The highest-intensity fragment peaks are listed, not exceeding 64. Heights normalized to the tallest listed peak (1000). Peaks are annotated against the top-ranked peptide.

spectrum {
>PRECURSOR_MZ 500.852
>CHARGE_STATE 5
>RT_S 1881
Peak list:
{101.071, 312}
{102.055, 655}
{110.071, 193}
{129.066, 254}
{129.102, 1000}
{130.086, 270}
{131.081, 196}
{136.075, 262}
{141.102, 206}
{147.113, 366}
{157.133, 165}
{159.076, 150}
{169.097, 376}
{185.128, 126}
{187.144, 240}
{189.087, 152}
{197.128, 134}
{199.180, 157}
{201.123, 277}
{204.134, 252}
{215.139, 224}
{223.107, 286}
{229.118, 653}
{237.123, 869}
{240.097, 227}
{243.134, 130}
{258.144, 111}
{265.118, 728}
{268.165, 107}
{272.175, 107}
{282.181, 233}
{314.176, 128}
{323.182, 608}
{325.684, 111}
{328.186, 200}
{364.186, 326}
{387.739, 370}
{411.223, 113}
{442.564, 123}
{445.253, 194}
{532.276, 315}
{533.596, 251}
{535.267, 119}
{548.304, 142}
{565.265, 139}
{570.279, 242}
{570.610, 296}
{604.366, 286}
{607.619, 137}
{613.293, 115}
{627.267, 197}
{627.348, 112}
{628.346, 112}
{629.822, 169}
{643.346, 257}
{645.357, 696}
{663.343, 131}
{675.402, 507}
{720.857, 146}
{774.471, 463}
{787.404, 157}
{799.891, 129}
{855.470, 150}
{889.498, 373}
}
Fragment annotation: 101.07 -> Q immonium; 102.06 -> E immonium; 110.07 -> H immonium; 129.10 -> y1-H2O; 130.09 -> y1-NH3; 136.08 -> Y immonium; 147.11 -> y1; 204.13 -> y2; 237.12 -> a2; 265.12 -> b2; 268.17 -> internal VPA; 282.18 -> internal PAL; 314.18 -> y6-H2O(2+); 323.18 -> y6(2+); 364.19 -> b3; 411.22 -> internal PALE; 442.56 -> y13(3+); 532.28 -> b5; 533.60 -> y16(3+); 548.30 -> y5; 627.35 -> b6-H2O; 645.36 -> b6; 663.34 -> y13(2+); 720.86 -> y14(2+); 799.89 -> y16(2+)
Sequences that fit: {"TYVPALEQSADGHKETGAPSKEGK": "fairly high"}
Mods: none | Elemental formula: C107H170N30O39 | Calculated mass: 2499.2241 Da | Intensity explained: 49% | Backbone bonds with an ion: 11 of 23 | Measured neutral mass: 2499.224 Da | Order not fixed by the main ion series: T1-Y2, P4-A5, E7-Q8, S9-A10, G12-A18, S20-E22

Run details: The sample material stems from Homo sapiens. Sample conditions: method: strong cation exchange fractionation; extract: strong cation exchange peptide fraction; fraction: SCX fraction 5. Proteins were cut into peptides with trypsin. Fragmentation method: HCD.